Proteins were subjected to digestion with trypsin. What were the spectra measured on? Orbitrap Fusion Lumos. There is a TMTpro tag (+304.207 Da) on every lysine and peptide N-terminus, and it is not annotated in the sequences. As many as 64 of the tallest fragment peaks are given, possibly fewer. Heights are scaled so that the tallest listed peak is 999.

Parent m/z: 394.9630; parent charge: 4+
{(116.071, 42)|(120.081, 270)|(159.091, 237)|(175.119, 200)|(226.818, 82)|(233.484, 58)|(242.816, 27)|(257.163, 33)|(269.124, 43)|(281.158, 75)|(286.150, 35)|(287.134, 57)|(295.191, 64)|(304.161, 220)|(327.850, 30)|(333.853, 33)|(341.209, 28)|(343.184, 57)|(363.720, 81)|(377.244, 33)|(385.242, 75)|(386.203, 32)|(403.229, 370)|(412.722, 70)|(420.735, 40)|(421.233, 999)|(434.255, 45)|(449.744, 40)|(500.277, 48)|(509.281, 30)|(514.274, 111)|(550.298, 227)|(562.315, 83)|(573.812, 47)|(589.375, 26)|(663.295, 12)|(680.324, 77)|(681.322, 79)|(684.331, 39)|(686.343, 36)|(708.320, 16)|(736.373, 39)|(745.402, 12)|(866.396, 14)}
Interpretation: QRHDWFVER
Conf.: 99%
Other candidates: none in contention
Calculated mass: 1575.8231 Da | Mass error: -0.1 ppm | Bonds covered: 7 of 8 | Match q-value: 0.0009 | Observed mass: 1575.823 Da | Order not fixed by the main ion series: Q1-R2
Ion assignments: 120.081 (imm F); 159.091 (imm W); 175.119 (y1+); 242.816 (b3+++); 281.158 (b4+++); 286.150 (y2-H2O+); 287.134 (y2-NH3+); 295.191 (b2++); 304.161 (y2+); 343.184 (b5+++); 363.720 (b3++); 386.203 (y3-NH3+); 403.229 (y3+); 412.722 (b4-NH3++); 421.233 (b4++); 514.274 (b5++); 550.298 (y4+); 589.375 (b2+); 736.373 (y5+)